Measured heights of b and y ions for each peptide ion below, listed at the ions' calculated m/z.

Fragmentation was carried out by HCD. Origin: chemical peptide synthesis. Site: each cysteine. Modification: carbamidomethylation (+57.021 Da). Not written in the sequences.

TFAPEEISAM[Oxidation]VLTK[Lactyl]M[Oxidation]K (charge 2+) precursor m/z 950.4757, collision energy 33
[147.11,18] [y1] [249.12,100] [b2] [294.15,31] [y2]
[320.16,22] [b3] [417.21,3] [b4] [494.26,39] [y3]
[513.27,2] [y8 2+] [595.31,67] [y4] [613.33,3] [y10 2+]
[675.30,7] [b6] [708.40,38] [y5] [742.37,3] [y12 2+]
[788.38,9] [b7] [790.90,35] [y13 2+] [807.46,23] [y6]
[826.42,5] [y14 2+] [954.50,23] [y7] [1025.54,25] [y8]
[1112.57,82] [y9] [1225.65,42] [y10] [1354.70,19] [y11]
[1483.74,10] [y12] [1580.79,18] [y13] [1651.83,3] [y14]

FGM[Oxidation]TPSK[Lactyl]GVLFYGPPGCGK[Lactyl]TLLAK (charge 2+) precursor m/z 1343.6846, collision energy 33
[147.11,4] [y1] [205.10,3] [b2] [218.15,13] [y2]
[331.23,11] [y3] [352.13,15] [b3] [444.32,9] [y4]
[453.18,8] [b4] [545.37,14] [y5] [635.84,3] [y12 2+]
[745.48,3] [y6] [802.50,20] [y7] [993.47,6] [b9]
[1019.56,6] [y9] [1106.56,6] [b10] [1253.62,4] [b11]
[1270.68,100] [y12] [1416.69,3] [b12]

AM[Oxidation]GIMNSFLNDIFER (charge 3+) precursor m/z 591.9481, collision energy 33
[175.12,21] [y1] [219.08,7] [b2] [226.12,2] [y3 2+]
[276.10,3] [b3] [282.66,1] [y4 2+] [304.16,9] [y2]
[389.19,3] [b4] [397.20,9] [y6 2+] [451.23,64] [y3]
[564.31,46] [y4] [679.34,39] [y5] [693.33,1] [y11 2+]
[793.38,100] [y6] [1323.61,1] [b12]

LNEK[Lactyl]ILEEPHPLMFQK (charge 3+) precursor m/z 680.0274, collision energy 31
[147.11,30] [y1] [228.13,45] [b2] [275.17,11] [y2]
[357.18,42] [b3] [382.21,12] [y6 2+] [422.24,4] [y3]
[450.74,13] [y7 2+] [499.27,6] [y8 2+] [553.28,11] [y4]
[557.29,24] [b4] [563.79,12] [y9 2+] [666.36,2] [y5]
[670.38,19] [b5] [684.85,30] [y11 2+] [741.39,26] [y12 2+]
[763.42,100] [y6] [783.46,7] [b6] [900.48,15] [y7]
[963.00,8] [y15 2+] [997.53,28] [y8] [1041.55,3] [b8]
[1126.57,12] [y9] [1255.61,8] [y10] [1368.70,12] [y11]
[1481.78,10] [y12]

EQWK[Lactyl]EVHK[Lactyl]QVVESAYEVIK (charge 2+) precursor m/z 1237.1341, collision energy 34
[147.11,85] [y1] [258.11,90] [b2] [260.20,100] [y2]
[359.27,58] [y3] [444.19,17] [b3] [488.31,53] [y4]
[644.30,21] [b4] [651.37,27] [y5] [669.33,35] [b9 2+]
[718.86,24] [b10 2+] [722.41,21] [y6] [768.40,13] [b11 2+]
[773.35,31] [b5] [801.43,14] [y13 2+] [809.44,26] [y7]
[872.41,18] [b6] [938.48,26] [y8] [1009.47,57] [b7]
[1037.55,34] [y9] [1136.62,21] [y10] [1209.59,39] [b8]
[1264.68,15] [y11] [1337.65,41] [b9] [1436.72,34] [b10]
[1464.79,26] [y12] [1535.79,18] [b11] [1601.85,19] [y13]

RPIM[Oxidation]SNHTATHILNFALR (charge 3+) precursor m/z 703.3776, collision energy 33
[175.12,100] [y1] [288.20,13] [y2] [426.71,13] [b7 2+]
[477.23,13] [b8 2+] [492.29,23] [y8 2+] [512.75,13] [b9 2+]
[620.35,28] [y5] [628.86,10] [y11 2+] [631.81,26] [b11 2+]
[715.36,19] [b6] [733.44,88] [y6] [846.52,71] [y7]
[983.58,42] [y8] [1084.63,33] [y9] [1125.55,15] [b10]
[1155.66,31] [y10] [1256.71,11] [y11]